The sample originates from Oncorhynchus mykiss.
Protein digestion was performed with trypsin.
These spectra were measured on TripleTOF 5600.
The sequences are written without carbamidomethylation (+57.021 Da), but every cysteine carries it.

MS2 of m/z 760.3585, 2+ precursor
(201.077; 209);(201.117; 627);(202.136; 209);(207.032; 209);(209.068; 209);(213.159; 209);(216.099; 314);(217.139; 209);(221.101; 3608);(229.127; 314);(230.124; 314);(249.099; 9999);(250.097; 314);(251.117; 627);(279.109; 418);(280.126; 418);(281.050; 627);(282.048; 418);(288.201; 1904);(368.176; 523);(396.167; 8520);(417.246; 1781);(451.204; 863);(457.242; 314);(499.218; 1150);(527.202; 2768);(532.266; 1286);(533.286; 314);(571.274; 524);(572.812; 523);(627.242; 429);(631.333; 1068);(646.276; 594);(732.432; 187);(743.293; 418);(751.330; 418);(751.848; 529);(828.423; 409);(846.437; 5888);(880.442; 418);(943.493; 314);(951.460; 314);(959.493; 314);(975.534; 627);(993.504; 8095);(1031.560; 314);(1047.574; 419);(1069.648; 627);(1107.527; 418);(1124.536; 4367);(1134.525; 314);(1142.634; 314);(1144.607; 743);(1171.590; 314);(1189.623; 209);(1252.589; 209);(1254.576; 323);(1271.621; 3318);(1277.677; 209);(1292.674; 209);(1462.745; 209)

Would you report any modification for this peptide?
Yes. What should be reported: cyclisation to pyroglutamate on the N-terminus.

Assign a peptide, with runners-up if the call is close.
[Gln->pyro-Glu]-QHFMFSQVDELR
ID confidence: near certain

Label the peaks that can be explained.
288.201 [y2]; 417.246 [y3]; 532.266 [y4]; 631.333 [y5]; 846.437 [y7]; 993.504 [y8]; 1124.536 [y9]; 1271.621 [y10]; 249.099 [b2]; 396.167 [b3]; 527.202 [b4]; 828.423 [y7-H2O]; 1107.527 [y9-NH3]; 1254.576 [y10-NH3]; 743.293 [b6-H2O]; 221.101 [a2]; 368.176 [a3]; 751.848 [p-NH3(2+)]; 216.099 [int. SQ]

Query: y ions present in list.
y2, y3, y4, y5, y7, y8, y9 and y10.